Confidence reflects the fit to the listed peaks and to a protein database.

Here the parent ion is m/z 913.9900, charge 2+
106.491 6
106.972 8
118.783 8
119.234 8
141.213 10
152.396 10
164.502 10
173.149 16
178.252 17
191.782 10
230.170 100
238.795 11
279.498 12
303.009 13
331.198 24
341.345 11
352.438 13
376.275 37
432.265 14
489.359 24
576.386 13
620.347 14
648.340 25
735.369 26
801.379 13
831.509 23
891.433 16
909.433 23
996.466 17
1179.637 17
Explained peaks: 230.170 -> whole tag, 376.275 -> y1, 735.369 -> b5, 648.340 -> b4, 489.359 -> y2, 909.433 -> b7, 831.509 -> y6, 1179.637 -> y10, 996.466 -> b8, 432.265 -> b2, 620.347 -> a4, 576.386 -> y3
Top candidate: [+229.1629]-TTSESSSSPSASLK[+229.1629], probability 99%
Molecular formula: C70[13C]8H133N17[15N]2O30; Calculated mass: 1825.9675 Da; Mass error: -1.1 ppm; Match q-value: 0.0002; Source protein: Integrator complex subunit 12 (INTS12, Q96CB8); Protein positions: 420-433; Protein's organism: Homo sapiens; Observed mass: 1825.965 Da; Order taken from the database: T1-T2, S3-E4, P9-A11

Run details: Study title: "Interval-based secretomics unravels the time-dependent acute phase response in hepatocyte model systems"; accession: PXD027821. Origin (species): Homo sapiens. Conditions of this sample: material: secretome (cell culture supernatant). The proteins underwent trypsin digestion. Spectra were acquired on Q Exactive.